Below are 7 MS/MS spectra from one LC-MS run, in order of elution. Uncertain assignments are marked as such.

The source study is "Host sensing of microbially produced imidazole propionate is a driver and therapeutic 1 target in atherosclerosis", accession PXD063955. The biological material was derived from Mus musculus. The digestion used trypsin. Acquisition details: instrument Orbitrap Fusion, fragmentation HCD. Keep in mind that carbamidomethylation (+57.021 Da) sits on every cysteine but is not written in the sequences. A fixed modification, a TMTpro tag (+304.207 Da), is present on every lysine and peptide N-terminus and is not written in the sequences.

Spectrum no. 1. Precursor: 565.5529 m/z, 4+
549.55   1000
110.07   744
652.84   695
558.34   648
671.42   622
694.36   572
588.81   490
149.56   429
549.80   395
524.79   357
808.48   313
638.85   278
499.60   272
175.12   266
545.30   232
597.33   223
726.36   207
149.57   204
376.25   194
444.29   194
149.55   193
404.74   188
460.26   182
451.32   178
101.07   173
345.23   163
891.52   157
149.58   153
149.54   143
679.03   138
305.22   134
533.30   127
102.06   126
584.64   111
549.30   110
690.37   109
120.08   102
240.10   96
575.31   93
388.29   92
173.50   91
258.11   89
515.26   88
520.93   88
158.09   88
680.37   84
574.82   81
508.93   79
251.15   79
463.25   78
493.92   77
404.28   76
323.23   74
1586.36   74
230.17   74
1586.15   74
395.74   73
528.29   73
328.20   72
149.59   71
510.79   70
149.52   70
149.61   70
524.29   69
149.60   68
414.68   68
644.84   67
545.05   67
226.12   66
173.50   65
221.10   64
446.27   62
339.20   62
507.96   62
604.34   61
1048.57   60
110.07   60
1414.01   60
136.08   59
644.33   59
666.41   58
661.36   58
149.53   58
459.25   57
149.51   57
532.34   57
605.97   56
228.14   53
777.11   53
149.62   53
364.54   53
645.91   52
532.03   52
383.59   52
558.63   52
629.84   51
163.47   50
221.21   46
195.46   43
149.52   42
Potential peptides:
1) RSELEEQQM[+15.9949]HLNVGLR: 99%
Mods: oxidation on M9 | Calculated mass: 2258.1762 Da | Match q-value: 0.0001 | Organism: Mus musculus | Neutral mass: 2258.182 Da | Order not shown by the fragments: R1-E3, G14-L15
Peak annotations:
- 101.07: imm. Q
- 102.06: imm. E
- 110.07: imm. H
- 158.09: y1-NH3
- 175.12: y1
- 305.22: tag ion
- 328.20: y3-NH3
- 339.20: b3^2
- 345.23: y3
- 395.74: b4^2
- 404.74: y7^2
- 444.29: y4
- 460.26: b5^2
- 524.79: b6^2
- 549.55: precursor-CH4SO^4
- 549.80: precursor-CH4SO^4 iso1
- 558.34: y5
- 588.81: b7^2
- 605.97: b12^3
- 644.33: b8-NH3^2
- 652.84: b8^2
- 671.42: y6
- 726.36: b9^2
- 808.48: y7
- 891.52: y8-CH4SO
- 1048.57: b6

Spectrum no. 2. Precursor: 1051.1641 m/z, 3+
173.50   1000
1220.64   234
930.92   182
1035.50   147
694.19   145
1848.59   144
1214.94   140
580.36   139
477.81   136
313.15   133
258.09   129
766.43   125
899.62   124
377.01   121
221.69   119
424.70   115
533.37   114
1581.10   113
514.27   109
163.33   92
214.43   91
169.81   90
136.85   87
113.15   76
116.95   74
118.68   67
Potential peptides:
1) EADTEANHTESGQEGAPEEVADEK: 60%
Neutral mass: 3150.470 Da
Peak annotations:
- 580.36: y2
- 766.43: y4
- 930.92: b15^2
- 1035.50: b7
- 1220.64: y8

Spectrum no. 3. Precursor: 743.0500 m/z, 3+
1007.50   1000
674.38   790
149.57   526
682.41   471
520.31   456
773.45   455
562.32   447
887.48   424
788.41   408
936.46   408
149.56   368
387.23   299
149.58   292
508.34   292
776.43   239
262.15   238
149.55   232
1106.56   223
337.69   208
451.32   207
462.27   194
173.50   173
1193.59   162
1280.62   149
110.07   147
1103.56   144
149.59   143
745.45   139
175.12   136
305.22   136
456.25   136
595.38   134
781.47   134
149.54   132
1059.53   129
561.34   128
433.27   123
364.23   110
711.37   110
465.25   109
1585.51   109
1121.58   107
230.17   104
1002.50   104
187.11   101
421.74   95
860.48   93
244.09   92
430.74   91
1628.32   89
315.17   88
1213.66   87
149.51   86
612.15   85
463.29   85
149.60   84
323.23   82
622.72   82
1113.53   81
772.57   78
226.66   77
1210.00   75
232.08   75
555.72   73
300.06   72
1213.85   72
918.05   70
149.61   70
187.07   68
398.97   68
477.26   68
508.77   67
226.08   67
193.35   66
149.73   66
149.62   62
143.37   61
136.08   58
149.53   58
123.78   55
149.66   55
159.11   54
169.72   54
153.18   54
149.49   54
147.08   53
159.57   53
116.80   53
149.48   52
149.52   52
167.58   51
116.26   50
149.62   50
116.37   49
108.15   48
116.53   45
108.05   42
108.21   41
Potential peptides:
1) GTGPGVSSSSVACSQVTVSR: 99%
Mods: only the fixed ones | Calculated mass: 2226.1235 Da | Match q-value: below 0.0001 | Organism: Mus musculus | Neutral mass: 2226.128 Da | Order not shown by the fragments: G1-T2, P4-G5, S14-Q15, T17-V18
Peak annotations:
- 175.12: y1
- 262.15: y2
- 305.22: tag ion
- 315.17: internal SQV
- 462.27: y4
- 463.29: b2
- 520.31: b3
- 561.34: y5
- 674.38: b5
- 745.45: a6
- 773.45: b6
- 776.43: y7
- 860.48: b7
- 936.46: y8
- 1007.50: y9
- 1103.56: b10-H2O
- 1106.56: y10
- 1121.58: b10
- 1193.59: y11
- 1280.62: y12

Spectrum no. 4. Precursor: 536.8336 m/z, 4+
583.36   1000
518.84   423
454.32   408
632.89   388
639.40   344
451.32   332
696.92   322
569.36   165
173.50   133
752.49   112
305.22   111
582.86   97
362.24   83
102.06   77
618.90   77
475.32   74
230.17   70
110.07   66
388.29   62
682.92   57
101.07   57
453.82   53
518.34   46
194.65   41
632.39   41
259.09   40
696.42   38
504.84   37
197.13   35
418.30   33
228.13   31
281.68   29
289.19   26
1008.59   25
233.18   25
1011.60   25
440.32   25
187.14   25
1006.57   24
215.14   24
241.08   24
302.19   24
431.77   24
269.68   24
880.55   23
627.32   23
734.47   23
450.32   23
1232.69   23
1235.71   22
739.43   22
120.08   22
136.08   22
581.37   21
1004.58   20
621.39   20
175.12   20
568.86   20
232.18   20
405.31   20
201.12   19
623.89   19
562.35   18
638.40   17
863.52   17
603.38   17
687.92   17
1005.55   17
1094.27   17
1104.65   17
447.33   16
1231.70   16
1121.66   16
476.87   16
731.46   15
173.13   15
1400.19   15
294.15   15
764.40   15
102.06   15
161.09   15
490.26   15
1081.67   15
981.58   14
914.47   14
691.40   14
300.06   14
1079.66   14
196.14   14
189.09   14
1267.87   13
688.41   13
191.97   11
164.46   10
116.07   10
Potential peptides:
1) GIKEEVQLTSK: 99%
Mods: only the fixed ones | Calculated mass: 2143.3034 Da | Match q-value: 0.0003 | Organism: Mus musculus | Neutral mass: 2143.305 Da | Order not shown by the fragments: none
Peak annotations:
- 101.07: imm. Q
- 102.06: imm. E
- 161.09: internal TS-CO
- 187.14: internal LT-CO
- 189.09: internal TS
- 197.13: internal LT-H2O
- 215.14: internal LT
- 228.13: internal VQ
- 241.08: internal EE-H2O
- 259.09: internal EE
- 269.68: y2^2
- 305.22: tag ion
- 362.24: b1
- 431.77: y5-H2O^2
- 447.33: a2
- 451.32: y1
- 454.32: b3^2
- 475.32: b2
- 518.84: b4^2
- 562.35: internal KE
- 583.36: b5^2
- 621.39: y3-H2O
- 623.89: b6-H2O^2
- 632.89: b6^2
- 639.40: y3
- 687.92: b7-H2O^2
- 688.41: b7-NH3^2
- 691.40: internal KEE
- 696.92: b7^2
- 734.47: y4-H2O
- 752.49: y4
- 863.52: y5-NH3
- 880.55: y5

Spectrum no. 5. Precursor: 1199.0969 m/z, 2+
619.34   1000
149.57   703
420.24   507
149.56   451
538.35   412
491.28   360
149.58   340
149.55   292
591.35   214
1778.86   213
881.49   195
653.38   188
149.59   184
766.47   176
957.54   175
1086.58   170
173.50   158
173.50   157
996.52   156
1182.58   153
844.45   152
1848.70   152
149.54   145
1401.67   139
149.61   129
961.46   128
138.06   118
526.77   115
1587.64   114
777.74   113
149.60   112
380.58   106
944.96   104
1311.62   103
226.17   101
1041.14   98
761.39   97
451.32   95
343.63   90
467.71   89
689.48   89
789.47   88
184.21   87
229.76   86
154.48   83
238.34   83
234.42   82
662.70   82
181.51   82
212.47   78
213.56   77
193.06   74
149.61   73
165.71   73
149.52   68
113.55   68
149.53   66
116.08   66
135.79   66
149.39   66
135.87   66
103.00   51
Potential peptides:
1) DAQPQLEEADDDLDSK: 99%
Mods: only the fixed ones | Calculated mass: 2396.1840 Da | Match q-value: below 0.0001 | Organism: Mus musculus | Neutral mass: 2396.179 Da | Order not shown by the fragments: P4-Q5, A9-D10
Peak annotations:
- 420.24: b1
- 451.32: y1
- 491.28: b2
- 538.35: y2
- 591.35: a3
- 619.34: b3
- 653.38: y3
- 766.47: y4
- 844.45: b5
- 881.49: y5
- 944.96: y14-H2O^2
- 957.54: b6
- 996.52: y6
- 1086.58: b7
- 1182.58: y8
- 1311.62: y9
- 1401.67: b10
- 1778.86: y13

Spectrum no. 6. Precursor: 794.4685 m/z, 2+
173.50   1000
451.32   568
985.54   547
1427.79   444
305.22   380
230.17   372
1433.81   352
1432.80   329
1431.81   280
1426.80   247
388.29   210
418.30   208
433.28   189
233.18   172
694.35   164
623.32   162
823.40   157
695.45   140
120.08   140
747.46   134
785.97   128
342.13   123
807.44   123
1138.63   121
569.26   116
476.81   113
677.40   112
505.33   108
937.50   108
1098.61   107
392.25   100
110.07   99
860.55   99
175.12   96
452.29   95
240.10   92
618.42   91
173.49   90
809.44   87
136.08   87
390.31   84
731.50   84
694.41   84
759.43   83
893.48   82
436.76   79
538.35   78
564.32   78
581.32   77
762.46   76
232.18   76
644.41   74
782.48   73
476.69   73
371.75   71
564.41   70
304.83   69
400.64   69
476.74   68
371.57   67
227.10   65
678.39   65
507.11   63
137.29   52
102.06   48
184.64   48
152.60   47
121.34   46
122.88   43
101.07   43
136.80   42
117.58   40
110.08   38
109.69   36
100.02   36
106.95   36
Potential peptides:
1) FEIDQLSK: 90%
Mods: only the fixed ones | Calculated mass: 1586.9165 Da | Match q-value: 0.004 | Organism: Mus musculus | Neutral mass: 1586.922 Da | Order not shown by the fragments: none
Peak annotations:
- 101.07: imm. Q
- 102.06: imm. E
- 120.08: imm. F
- 305.22: tag ion
- 451.32: y1
- 452.29: b1
- 538.35: y2
- 581.32: b2
- 694.41: b3
- 762.46: y4-NH3
- 809.44: b4
- 937.50: b5

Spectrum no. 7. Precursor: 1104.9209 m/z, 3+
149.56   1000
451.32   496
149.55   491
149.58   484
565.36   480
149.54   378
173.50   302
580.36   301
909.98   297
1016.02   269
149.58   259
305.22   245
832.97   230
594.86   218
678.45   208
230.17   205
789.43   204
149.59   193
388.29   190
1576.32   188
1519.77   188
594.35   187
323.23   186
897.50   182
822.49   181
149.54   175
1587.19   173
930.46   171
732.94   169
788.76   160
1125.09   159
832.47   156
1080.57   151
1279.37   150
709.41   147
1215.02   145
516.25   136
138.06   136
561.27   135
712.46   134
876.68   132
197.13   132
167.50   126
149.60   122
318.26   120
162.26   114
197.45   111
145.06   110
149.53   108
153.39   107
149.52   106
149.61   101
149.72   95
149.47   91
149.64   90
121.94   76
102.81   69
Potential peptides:
1) EEQLKIDEAEPLNDEELEEK: 90%
Mods: only the fixed ones | Calculated mass: 3311.7442 Da | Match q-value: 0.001 | Organism: Mus musculus | Neutral mass: 3311.741 Da | Order not shown by the fragments: E1-D7, E8-A9, P11-D14
Peak annotations:
- 305.22: tag ion
- 451.32: y1
- 580.36: y2
- 709.41: y3
- 732.94: b7^2
- 822.49: y4
- 832.97: b9^2
- 897.50: b10^2
- 1080.57: y6
- 1519.77: y10